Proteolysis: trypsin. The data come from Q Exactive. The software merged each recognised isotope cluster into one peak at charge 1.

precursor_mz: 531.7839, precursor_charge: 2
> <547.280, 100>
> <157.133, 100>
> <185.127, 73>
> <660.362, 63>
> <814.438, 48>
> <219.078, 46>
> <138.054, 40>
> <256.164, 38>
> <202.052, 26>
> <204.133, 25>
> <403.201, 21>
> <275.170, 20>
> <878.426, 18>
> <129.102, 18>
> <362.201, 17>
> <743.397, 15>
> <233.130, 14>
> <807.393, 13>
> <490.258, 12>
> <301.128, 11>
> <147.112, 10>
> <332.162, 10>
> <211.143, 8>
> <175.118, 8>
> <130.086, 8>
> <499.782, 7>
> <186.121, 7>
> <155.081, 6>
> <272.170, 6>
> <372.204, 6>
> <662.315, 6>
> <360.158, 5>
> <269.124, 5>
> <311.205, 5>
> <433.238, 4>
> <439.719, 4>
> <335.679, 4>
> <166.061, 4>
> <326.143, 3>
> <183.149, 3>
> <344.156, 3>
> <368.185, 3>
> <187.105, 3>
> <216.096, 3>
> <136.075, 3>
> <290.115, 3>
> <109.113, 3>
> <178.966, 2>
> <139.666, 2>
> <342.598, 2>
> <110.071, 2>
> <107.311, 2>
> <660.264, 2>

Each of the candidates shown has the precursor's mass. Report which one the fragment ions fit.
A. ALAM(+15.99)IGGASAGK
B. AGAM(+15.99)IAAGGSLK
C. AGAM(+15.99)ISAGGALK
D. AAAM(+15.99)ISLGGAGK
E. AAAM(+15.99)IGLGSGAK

Answer: A, ALAM(+15.99)IGGASAGK. Matched b and y ions stand at 14 for A, 1 for B, 1 for C, 3 for D and 3 for E.

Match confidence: high, 99%
Labelled peaks: 129.102 (y1-H2O) | 130.086 (y1-NH3) | 147.112 (y1) | 157.133 (a2) | 185.127 (b2) | 186.121 (y2-H2O) | 187.105 (y2-NH3) | 204.133 (y2) | 216.096 (internal-GAS) | 219.078 (internal-AM(+15.99)) | 256.164 (b3) | 275.170 (y3) | 332.162 (internal-LAM(+15.99)) | 362.201 (y4) | 403.201 (b4) | 433.238 (y5) | 439.719 (y10 2+) | 490.258 (y6) | 499.782 (p-CH4SO 2+) | 547.280 (y7) | 660.362 (y8) | 743.397 (y9-CH4SO) | 807.393 (y9) | 814.438 (y10-CH4SO) | 878.426 (y10)